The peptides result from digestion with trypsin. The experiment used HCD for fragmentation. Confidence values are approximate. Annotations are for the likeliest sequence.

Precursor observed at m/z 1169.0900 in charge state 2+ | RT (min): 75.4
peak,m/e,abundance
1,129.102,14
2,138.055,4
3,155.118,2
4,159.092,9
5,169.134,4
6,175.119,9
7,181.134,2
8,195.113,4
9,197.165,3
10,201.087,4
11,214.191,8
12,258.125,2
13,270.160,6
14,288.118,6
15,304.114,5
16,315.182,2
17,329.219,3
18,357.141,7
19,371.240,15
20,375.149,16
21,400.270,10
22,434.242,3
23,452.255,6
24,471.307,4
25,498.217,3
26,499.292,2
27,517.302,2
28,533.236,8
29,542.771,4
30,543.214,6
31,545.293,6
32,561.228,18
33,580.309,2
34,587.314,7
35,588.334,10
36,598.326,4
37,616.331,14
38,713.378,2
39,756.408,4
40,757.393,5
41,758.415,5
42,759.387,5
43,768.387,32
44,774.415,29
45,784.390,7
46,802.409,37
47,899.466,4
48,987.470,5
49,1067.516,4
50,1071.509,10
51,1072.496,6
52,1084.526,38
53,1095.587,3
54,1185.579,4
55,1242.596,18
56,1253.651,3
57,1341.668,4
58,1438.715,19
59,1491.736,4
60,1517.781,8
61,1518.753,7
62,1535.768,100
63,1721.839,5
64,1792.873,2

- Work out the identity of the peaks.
  y15	1535.768
y10	1084.526
b7	802.409
y15^2	768.387
a7	774.415
y14	1438.715
y12	1242.596
SSEA internal	375.149
y3	371.240
b6	616.331
a6	588.334
y1	175.119
immonium W	159.092
a2	214.191
y15-NH3	1518.753
y5	587.314
b7-H2O	784.390
SEA internal	288.118
b5	545.293
SSE internal	304.114
y16	1721.839
b15-NH3^2	759.387
y9	987.470
y13	1341.668
b6-H2O	598.326
EA internal	201.087
b8	899.466
PP internal	195.113
y11	1185.579
b10	1095.587
PPSSE internal	498.217
b12	1253.651
b3	329.219
AW internal	258.125
y17	1792.873

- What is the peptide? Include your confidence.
  KISSEAWPPVGTPPSSESEPVR
Match confidence: 99%